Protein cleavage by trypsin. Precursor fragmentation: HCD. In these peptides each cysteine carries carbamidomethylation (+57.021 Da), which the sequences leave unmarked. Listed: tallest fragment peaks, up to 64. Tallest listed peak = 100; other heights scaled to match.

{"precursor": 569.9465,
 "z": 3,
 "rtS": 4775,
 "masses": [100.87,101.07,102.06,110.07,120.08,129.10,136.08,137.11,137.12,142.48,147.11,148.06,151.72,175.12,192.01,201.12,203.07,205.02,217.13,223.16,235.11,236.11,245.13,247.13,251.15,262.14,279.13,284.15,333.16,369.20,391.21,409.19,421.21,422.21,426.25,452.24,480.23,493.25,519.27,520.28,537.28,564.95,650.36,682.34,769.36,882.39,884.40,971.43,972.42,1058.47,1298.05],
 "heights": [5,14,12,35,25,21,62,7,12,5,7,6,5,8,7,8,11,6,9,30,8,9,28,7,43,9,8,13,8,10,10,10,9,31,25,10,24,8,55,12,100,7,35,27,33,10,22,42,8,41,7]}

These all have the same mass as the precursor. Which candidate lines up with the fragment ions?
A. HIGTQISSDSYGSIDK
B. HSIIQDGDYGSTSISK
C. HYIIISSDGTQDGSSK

Answer A: HIGTQISSDSYGSIDK.

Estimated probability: 99%
Assignments: 537.28 b5; 136.08 immonium Y; 519.27 y5; 251.15 b2; 971.43 y9; 1058.47 y10; 110.07 immonium H; 650.36 b6; 769.36 y7; 223.16 a2; 682.34 y6; 884.40 y8; 129.10 y1-H2O; 101.07 immonium Q; 203.07 internal SD; 391.21 b4-H2O; 369.20 b7(2+); 262.14 y2; 421.21 internal YGSI; 333.16 y6-NH3(2+); 201.12 internal IS; 147.11 y1